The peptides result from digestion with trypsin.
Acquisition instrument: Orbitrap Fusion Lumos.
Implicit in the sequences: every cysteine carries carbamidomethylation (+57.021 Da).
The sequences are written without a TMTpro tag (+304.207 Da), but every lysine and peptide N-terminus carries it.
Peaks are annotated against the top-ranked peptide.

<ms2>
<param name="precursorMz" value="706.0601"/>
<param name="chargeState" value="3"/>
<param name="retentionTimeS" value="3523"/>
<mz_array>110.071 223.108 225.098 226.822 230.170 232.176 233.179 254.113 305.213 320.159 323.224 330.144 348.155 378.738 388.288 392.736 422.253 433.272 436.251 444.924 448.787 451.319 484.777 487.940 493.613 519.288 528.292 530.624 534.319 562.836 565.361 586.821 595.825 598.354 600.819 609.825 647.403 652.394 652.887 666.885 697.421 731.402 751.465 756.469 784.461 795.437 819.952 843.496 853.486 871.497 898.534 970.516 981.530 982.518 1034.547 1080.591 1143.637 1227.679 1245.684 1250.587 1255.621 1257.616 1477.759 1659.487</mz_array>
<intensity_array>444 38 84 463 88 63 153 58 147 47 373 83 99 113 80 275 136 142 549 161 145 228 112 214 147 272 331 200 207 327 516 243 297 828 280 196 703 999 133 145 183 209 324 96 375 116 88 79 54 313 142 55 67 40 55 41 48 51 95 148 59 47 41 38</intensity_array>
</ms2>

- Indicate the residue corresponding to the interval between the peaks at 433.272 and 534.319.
  Gap of 101.047 observed, consistent with residue mass 101.048 for threonine (T).

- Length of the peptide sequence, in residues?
  14 residues.

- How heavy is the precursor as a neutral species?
  (m/z − 1.00728) × 3 = 2115.158 Da.

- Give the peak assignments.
  451.319 -> y1 +K, 565.361 -> y3 +GG, 652.394 -> y4 +S, 751.465 -> y5 +V, 898.534 -> y6 +F, 1245.684 -> y9 +PSY, 433.272 -> b1 +Q, 534.319 -> b2 +T, 647.403 -> b3 +L, 784.461 -> b4 +H, 392.736 -> b4++, 871.497 -> b5 +S, 436.251 -> b5++, 484.777 -> b6++ +P, 528.292 -> b7++ +S, 609.825 -> b8++ +Y, 1227.679 -> y9-H2O, 853.486 -> b5-H2O, 519.288 -> b7-H2O++, 600.819 -> b8-H2O++, 756.469 -> a4, 843.496 -> a5, 225.098 -> int. HS, 330.144 -> int. PSY-H2O, 348.155 -> int. PSY, 110.071 -> Imm-H, 305.213 -> intact tag

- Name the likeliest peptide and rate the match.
  * QTLHSPSYFVSGGK (99%)

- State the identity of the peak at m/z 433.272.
  The m/z 433.272 peak is b1, meaning the first residue (Q), charge 1+.

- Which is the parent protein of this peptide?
  Vitamin B12-dependent ribonucleotide reductase (nrdJ, Q6MNP6), residues 4 to 17.

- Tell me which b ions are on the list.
  b1, b2, b3, b4, b5, b6, b7 and b8.

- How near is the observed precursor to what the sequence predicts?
  Taking 706.0609 as the calculated m/z, the error equals -1.2 ppm.